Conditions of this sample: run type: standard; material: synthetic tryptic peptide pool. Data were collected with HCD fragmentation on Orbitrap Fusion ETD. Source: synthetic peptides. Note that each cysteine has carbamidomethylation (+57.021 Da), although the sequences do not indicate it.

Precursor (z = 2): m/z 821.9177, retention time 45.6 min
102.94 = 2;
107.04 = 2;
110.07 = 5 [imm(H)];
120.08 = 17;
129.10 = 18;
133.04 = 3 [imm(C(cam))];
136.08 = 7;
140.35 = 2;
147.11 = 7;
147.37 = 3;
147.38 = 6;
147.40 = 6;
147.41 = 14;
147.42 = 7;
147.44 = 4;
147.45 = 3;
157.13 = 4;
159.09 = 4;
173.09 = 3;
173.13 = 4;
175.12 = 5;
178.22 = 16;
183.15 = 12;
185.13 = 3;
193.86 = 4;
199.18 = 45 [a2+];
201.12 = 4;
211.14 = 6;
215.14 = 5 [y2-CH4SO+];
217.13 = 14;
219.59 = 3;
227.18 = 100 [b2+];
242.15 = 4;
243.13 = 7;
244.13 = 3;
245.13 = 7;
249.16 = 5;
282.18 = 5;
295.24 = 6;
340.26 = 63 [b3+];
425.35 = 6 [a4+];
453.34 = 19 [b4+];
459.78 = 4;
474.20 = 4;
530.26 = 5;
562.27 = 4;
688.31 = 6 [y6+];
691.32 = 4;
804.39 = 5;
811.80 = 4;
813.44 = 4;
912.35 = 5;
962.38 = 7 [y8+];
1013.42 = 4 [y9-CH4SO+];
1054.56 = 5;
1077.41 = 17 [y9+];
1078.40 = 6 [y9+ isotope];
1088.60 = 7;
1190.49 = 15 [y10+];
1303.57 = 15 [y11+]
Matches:
#1 ILLLIDNCSAHNM[+15.9949]L - secure, 99%
Modified residues: oxidation on M13 | Chemical formula: C70H119N19O22S2 | Calculated mass: 1641.8218 Da | Error: -0.6 ppm | Matched intensity: 54% | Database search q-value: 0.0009